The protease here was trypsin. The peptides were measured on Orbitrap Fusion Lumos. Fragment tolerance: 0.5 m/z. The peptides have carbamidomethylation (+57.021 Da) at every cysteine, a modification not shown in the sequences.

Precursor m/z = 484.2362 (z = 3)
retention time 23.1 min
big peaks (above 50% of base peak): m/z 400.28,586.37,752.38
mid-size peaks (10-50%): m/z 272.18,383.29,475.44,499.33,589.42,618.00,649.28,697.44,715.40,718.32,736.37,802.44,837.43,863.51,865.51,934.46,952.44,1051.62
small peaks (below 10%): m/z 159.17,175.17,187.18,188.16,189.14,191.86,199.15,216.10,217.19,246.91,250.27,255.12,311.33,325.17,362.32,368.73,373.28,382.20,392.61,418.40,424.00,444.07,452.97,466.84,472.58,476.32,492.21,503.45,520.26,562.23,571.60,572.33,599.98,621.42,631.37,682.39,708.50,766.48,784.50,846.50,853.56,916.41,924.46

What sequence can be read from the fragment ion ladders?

Converting the precursor at m/z 484.2362 (3+) to neutral mass gives 1449.687 Da.

Stepping through the y ions from the C-terminus, beginning from water plus a proton (19.018):
y1 175.17: +156.15 = R
y2 272.18: +97.01 = P
y3 400.28: +128.10 = K/Q
y4 499.33: +99.05 = V
y5 586.37: +87.04 = S
y6 715.40: +129.03 = E
y7 802.44: +87.04 = S
From the last y ion to the whole peptide (MH+): 648.25 = unidentified residues

In the b series, reading runs from the N-terminus and begins at a proton (1.007):
b2 217.19: +216.18 = a gap consistent with D + T, or E + S
b3 373.28: +156.09 = R
b4 520.26: +146.98 = F
b5 649.28: +129.02 = E
b6 736.37: +87.09 = S
b7 865.51: +129.14 = E
b8 952.44: +86.93 = S
b9 1051.62: +99.18 = V
From the end of the b ladder to the whole peptide (MH+, less water): 381.06 = unidentified residues

Together the steps give [gap 216.18]RFESESV(K/Q)PR, with each open stretch written as its mass.

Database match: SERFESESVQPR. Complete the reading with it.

- SE: calculated 216.075, observed 216.18
Total: 1449.685 Da calculated, 1449.687 Da from the precursor.

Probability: 0.99
What each peak is:
m/z 175.17: y1
m/z 272.18: y2
m/z 400.28: y3
m/z 499.33: y4
m/z 250.27: y4++
m/z 586.37: y5
m/z 715.40: y6
m/z 802.44: y7
m/z 618.00: y10++
m/z 682.39: y11++
m/z 217.19: b2
m/z 373.28: b3
m/z 187.18: b3++
m/z 520.26: b4
m/z 649.28: b5
m/z 325.17: b5++
m/z 736.37: b6
m/z 368.73: b6++
m/z 865.51: b7
m/z 952.44: b8
m/z 1051.62: b9
m/z 383.29: y3-NH3
m/z 697.44: y6-H2O
m/z 199.15: b2-H2O
m/z 631.37: b5-H2O
m/z 718.32: b6-H2O
m/z 934.46: b8-H2O
m/z 621.42: a5
m/z 837.43: a7